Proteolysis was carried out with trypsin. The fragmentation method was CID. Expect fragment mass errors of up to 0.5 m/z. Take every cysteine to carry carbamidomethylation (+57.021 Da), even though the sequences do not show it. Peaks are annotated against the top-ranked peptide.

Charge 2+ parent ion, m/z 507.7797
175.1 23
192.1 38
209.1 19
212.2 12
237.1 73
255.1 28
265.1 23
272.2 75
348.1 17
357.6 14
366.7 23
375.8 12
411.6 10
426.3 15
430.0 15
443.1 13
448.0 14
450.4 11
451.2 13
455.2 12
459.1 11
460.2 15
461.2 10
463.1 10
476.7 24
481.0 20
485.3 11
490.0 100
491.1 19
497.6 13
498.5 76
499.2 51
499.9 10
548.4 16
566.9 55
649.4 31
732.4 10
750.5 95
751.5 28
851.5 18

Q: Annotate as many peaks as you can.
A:
548.4 → y5
649.4 → y6 +T
750.5 → y7 +T
375.8 → y7^2
851.5 → y8 +T
426.3 → y8^2
265.1 → b2 +YT
348.1 → b3-18
237.1 → a2
498.5 → prec-18^2
751.5 → y7 13C

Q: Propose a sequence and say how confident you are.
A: YTTTSSSK[Label:13C(6)]K[Label:13C(6)]
Certainty: 0.99

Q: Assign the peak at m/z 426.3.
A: m/z 426.3 is due to y8^2, that is, the last 8 residues (TTTSSSKK), charge 2+.

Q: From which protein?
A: Keratin, type II cytoskeletal 6A (Krt6a, P50446), residues 541 to 549.

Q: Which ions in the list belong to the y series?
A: y5, y6, y7 and y8.

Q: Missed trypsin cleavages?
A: None.